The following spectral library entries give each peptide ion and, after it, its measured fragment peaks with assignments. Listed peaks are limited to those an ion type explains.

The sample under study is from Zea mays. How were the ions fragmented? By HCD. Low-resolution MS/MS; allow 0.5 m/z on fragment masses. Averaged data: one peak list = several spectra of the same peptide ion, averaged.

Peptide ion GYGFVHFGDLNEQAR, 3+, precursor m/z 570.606
110.2  19 immonium H
120.2  23 immonium F
136.1  100 immonium Y
175.0  13 y1
193.0  89 a2
221.0  14 b2
228.1  8 y2-H2O
374.1  10 y3
503.2  12 y4
593.9  36 y10^2
617.2  20 y5
618.3  8 y5 iso1
643.4  8 y11^2
730.4  17 y6
745.5  32 y13^2
845.3  9 y7
902.4  36 y8
903.4  17 y8 iso1
1049.4  35 y9
1050.4  23 y9 iso1
1186.4  11 y10
1187.5  8 y10 iso1
Assignment confidence: 99%

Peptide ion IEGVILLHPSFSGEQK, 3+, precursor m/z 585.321
129.1  27 y1-H2O
147.1  20 y1
215.1  74 a2
243.1  46 b2
258.0  18 y2-NH3
272.1  43 a3
300.1  68 b3
508.6  26 y9^2
622.1  25 y11^2
678.3  18 y12^2 or y6-NH3
756.5  57 y14^2
782.3  19 y7
821.1  32 y15^2
879.4  100 y8
880.4  40 y8 iso1
1016.5  25 y9
1129.6  21 y10
Assignment confidence: 99%

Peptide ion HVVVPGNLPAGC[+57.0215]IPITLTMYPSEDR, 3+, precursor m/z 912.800
136.0  89 immonium Y
175.2  80 y1
295.3  38 b6^2
435.3  59 b4
603.3  70 y5
703.6  43 b7
766.4  65 y6
816.6  100 b8
817.6  59 b8 iso1
897.6  48 y7
998.6  65 y8
999.6  41 y8 iso1
1041.5  34 b11
1111.6  36 y9
1212.7  41 y10
1314.8  38 b13
1315.8  39 b13 iso1
1422.8  96 y12
Assignment confidence: 99%